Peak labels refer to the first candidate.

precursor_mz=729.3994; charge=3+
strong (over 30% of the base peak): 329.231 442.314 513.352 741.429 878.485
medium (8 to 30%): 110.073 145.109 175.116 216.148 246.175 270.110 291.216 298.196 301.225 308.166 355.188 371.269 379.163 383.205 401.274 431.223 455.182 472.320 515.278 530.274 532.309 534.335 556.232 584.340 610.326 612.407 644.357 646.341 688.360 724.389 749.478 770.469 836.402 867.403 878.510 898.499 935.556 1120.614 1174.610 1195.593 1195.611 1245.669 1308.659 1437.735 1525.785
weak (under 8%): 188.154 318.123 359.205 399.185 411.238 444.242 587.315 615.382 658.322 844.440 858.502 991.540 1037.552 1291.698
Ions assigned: 175.12 (y1), 472.32 (y4), 741.43 (y7), 878.49 (y8), 1120.61 (y10), 1308.66 (y12), 1437.74 (y13), 216.15 (b1), 329.23 (b2), 442.31 (b3), 513.35 (b4), 749.48 (b6), 878.51 (b7), 935.56 (b8), 1195.61 (b10), 724.39 (y7-NH3), 188.15 (a1), 270.11 (internal PGD), 110.07 (imm. H), 145.11 (cleaved tag)
Top candidate: [+144.1021]-AIIAVHEGMEIHPGDILAR
Confidence: 99%
Also possible: none
Precursor error: -1.6 ppm
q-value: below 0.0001
Protein: DNA-directed RNA polymerase subunit beta' (rpoC, A0A179B8W5)
Organism: Acidithiobacillus ferrooxidans
Order not shown by the fragments: V5-H6, P13-D15, I16-A18

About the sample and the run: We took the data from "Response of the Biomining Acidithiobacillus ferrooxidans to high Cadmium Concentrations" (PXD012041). Species of origin: Acidithiobacillus ferrooxidans ATCC 53993. The sample: strain: ATCC 53993; material: cells; itraq mix: control (114), adapted to 100 mM CdSO4 (115), 60 min shock in 75 mM CdSO4 (116). Proteolysis: trypsin. These spectra were measured on TripleTOF 5600.